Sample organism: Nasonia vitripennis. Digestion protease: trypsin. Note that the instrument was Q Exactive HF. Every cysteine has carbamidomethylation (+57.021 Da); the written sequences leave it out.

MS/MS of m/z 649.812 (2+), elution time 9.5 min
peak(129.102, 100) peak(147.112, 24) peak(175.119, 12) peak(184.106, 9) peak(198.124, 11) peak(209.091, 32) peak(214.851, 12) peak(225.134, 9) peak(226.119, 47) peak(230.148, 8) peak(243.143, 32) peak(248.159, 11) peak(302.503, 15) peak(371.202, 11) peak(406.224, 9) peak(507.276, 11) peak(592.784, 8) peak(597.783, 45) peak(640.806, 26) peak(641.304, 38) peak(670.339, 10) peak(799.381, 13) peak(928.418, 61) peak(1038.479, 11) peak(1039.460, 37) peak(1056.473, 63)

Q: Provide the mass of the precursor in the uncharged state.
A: Computed: 1297.609 Da. Method: (m/z − 1.00728) × 2.

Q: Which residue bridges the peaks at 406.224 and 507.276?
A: The interval measures 101.052 and matches threonine (T), residue mass 101.048.

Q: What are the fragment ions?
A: 129.102 y1-H2O, 147.112 y1, 225.134 b2-H2O, 226.119 b2-NH3, 230.148 y2-H2O, 243.143 b2, 248.159 y2, 371.202 b3, 406.224 y4, 507.276 y5, 592.784 y10++, 640.806 prec-H2O++, 641.304 prec-NH3++, 670.339 y6, 799.381 y7, 928.418 y8, 1038.479 y9-H2O, 1039.460 y9-NH3, 1056.473 y9

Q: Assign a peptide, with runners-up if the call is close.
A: NKQEEYTSATK
ID confidence: 0.90

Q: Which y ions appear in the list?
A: y1, y2, y4, y5, y6, y7, y8, y9 and y10.

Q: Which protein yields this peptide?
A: NADPH--cytochrome P450 reductase (A0A7M7QIP8), residues 61 to 71; number of other genes with the same peptide: 2.

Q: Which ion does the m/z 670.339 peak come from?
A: At m/z 670.339: y6, corresponding to the last 6 residues (YTSATK), charge 1+.